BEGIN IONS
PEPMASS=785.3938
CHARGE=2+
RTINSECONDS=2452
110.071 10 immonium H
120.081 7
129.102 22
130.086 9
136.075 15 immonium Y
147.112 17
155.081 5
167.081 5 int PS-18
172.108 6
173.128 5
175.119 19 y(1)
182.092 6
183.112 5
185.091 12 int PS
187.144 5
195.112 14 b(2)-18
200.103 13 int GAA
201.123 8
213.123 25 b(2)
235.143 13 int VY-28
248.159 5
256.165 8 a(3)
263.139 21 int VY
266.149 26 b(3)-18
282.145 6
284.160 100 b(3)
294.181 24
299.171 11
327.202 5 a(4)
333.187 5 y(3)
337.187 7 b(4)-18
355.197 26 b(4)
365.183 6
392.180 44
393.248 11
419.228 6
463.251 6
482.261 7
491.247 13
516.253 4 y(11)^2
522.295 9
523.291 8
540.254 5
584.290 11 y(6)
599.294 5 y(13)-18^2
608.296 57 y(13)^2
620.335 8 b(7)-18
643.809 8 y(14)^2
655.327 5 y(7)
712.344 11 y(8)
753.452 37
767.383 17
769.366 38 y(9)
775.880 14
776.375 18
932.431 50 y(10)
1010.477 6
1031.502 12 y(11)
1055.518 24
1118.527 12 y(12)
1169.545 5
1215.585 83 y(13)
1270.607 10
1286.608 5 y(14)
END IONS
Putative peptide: (+42.01)-LGAAPSVYGGAGGHGTR [70%]

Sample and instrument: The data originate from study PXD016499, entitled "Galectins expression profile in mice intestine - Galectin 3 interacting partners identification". The origin of the sample is Mus musculus. The sample: strain: C57BL/6; material: jejunum enterocytes. The digesting enzyme was trypsin. Precursor fragmentation: HCD.